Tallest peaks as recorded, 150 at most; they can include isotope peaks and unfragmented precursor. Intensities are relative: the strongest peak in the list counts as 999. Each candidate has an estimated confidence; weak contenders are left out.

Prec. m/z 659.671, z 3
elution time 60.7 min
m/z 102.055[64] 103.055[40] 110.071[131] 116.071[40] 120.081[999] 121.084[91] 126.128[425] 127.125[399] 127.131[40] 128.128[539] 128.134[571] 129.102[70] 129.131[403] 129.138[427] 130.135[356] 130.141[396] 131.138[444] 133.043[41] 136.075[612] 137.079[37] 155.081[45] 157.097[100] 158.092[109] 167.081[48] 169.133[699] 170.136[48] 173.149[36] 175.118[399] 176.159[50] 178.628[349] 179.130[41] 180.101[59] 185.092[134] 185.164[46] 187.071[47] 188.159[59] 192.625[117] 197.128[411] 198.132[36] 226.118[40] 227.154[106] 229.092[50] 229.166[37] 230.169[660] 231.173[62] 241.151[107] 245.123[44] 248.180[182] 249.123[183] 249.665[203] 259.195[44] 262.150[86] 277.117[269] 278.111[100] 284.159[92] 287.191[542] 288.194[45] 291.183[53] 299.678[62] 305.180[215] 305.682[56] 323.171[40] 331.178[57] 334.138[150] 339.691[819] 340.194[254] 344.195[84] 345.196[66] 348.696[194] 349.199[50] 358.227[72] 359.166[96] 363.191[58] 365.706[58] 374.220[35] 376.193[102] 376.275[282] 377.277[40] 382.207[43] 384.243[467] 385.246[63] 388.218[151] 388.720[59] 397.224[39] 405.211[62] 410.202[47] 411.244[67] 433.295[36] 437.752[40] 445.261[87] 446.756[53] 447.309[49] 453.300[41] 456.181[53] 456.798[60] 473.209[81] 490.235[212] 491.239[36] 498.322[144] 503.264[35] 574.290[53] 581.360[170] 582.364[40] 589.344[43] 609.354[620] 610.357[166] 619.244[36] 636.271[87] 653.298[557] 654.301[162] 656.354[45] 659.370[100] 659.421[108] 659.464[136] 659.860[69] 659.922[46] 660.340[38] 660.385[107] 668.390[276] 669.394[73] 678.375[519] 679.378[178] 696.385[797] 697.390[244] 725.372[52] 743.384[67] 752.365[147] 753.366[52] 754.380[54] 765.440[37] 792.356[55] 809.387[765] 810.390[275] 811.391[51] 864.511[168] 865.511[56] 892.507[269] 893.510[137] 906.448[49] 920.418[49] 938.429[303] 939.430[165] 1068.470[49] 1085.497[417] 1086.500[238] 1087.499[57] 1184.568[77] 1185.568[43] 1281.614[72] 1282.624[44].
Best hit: (+229.16)-GPPQSPVFEGVYNNSR (prob. 99%)
Monoisotopic mass: 1975.9955 Da
Explained intensity: 76%
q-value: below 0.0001
Organism: Mus musculus
Neutral mass: 1975.991 Da
Peak assignments:
120.081  immonium F
696.385  b5
809.387  y7
169.133  PV-CO internal
230.169  cleaved tag
609.354  b4
136.075  immonium Y
128.134  reporter
653.298  y5
287.191  b1
128.128  reporter
678.375  b5-H2O
384.243  b2
131.138  reporter
129.138  reporter
126.128  reporter
1085.497  y9
197.128  PV internal
129.131  reporter
127.125  reporter
175.118  y1
130.141  reporter
130.135  reporter
938.429  y8
668.390  a5
810.390  y7 M+1
892.507  b7
277.117  FE internal
697.390  b5 M+1
1086.500  y9 M+1
490.235  y4
249.123  FE-CO internal
679.378  b5-H2O M+1
581.360  a4
864.511  a7
610.357  b4 M+1
939.430  y8 M+1
654.301  y5 M+1
334.138  FEG internal
752.365  y6
893.510  b7 M+1
185.092  SP internal
158.092  y1-NH3
376.193  y3
278.111  YN internal
157.097  GV internal
359.166  y3-NH3
284.159  SPV internal
121.084  immonium F M+1
636.271  y5-NH3
262.150  y2
344.195  PVF internal
473.209  y4-NH3
1184.568  y10
669.394  a5 M+1
1281.614  y11
129.102  GV-CO internal
102.055  immonium E
385.246  b2 M+1
231.173  cleaved tag M+1
1087.499  y9 M+2
865.511  a7 M+1
792.356  y7-NH3
753.366  y6 M+1
811.391  y7 M+2
229.092  NN internal
920.418  y8-H2O
1068.470  y9-NH3
167.081  SP-H2O internal
170.136  PV-CO internal M+1
187.071  EG internal
410.202  PPQS internal
288.194  b1 M+1
245.123  y2-NH3
1282.624  y11 M+1
259.195  a1
1185.568  y10 M+1
453.300  a3
226.118  PQ internal
582.364  a4 M+1
127.131  reporter
323.171  PPQ internal
137.079  immonium Y M+1
491.239  y4 M+1
198.132  PV internal M+1

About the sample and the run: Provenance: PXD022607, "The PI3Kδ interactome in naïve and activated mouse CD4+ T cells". Organism of origin: Mus musculus. Recorded for this sample: material: CD4+ T cell blasts; extract: streptavidin affinity purification; mixed: p110δ-AviTag vs control pull-down, unstimulated vs TCR-stimulated. Cleaved with trypsin. Tandem mass spectra were obtained on Q Exactive Plus by means of HCD fragmentation.